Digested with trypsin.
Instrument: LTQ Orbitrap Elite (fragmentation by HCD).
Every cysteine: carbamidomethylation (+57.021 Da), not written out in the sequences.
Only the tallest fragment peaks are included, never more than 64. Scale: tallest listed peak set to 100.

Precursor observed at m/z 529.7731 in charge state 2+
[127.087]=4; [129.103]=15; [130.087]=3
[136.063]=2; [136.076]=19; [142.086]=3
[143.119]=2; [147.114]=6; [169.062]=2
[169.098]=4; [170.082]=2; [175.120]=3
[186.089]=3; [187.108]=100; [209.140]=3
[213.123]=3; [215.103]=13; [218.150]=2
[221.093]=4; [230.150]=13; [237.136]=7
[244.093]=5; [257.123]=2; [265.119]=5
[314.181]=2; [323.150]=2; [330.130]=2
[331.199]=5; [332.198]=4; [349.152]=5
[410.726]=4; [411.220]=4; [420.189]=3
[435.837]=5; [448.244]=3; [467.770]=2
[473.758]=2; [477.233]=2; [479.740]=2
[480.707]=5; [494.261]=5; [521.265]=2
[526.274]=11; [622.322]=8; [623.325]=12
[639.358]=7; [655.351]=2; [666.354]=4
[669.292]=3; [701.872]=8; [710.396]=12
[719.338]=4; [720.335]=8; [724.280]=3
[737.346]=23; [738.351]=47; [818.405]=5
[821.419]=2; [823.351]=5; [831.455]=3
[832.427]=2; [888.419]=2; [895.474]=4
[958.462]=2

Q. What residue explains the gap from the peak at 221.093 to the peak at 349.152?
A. Gap: 128.059 | Match: glutamine (Q) | Residue mass: 128.059

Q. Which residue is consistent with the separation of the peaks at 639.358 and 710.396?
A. The difference is 71.038, which corresponds to alanine (A), residue mass 71.037.

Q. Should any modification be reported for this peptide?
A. No modifications to list.

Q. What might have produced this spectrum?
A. YGQAIGHQGK, probability 99%

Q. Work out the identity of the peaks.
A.
* 147.114 = y1
* 332.198 = y3
* 526.274 = y5
* 639.358 = y6
* 710.396 = y7
* 895.474 = y9
* 448.244 = y9++
* 221.093 = b2
* 349.152 = b3
* 420.189 = b4
* 129.103 = y1-H2O
* 130.087 = y1-NH3
* 187.108 = y2-NH3
* 314.181 = y3-H2O
* 821.419 = y8-NH3
* 411.220 = y8-NH3++
* 521.265 = p-NH3++
* 186.089 = internal GQ
* 257.123 = internal GQA
* 323.150 = internal GHQ
* 136.076 = imm(Y)

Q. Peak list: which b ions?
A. b2, b3 and b4.

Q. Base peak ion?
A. m/z: 187.108 | Ion: y2-NH3 | Description: the last 2 residues (GK), charge 1+ after loss of ammonia